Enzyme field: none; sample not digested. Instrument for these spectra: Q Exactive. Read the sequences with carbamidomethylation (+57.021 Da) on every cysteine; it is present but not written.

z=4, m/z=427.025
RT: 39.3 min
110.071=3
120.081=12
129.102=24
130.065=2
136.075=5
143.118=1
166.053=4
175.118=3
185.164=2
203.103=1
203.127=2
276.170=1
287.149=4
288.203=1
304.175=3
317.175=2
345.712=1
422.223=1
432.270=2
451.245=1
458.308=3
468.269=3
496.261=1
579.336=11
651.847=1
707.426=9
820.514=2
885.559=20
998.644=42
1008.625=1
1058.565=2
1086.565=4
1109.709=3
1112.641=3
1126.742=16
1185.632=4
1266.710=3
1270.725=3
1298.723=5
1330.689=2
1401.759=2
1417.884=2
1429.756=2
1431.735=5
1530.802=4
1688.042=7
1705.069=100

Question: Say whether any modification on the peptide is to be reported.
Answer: No reportable modification.

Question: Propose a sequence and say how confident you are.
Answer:
#1 FRFKKISRLAGLLR (99%)

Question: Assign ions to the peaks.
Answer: [(1705.069, "parent"), (998.644, "y9"), (885.559, "y8"), (1126.742, "y10"), (120.081, "immonium F"), (579.336, "b4"), (707.426, "b5"), (287.149, "b2-NH3"), (175.118, "y1"), (1109.709, "y10-NH3"), (304.175, "b2"), (458.308, "y4"), (432.270, "internal RFK"), (820.514, "b6"), (1417.884, "b12"), (451.245, "b3"), (288.203, "y2"), (345.712, "b5-NH3++")]

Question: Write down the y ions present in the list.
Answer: y1, y2, y4, y8, y9 and y10.

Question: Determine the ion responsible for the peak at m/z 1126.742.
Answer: The ion observed at m/z 1126.742 is y10. It represents the last 10 residues (KISRLAGLLR), charge 1+.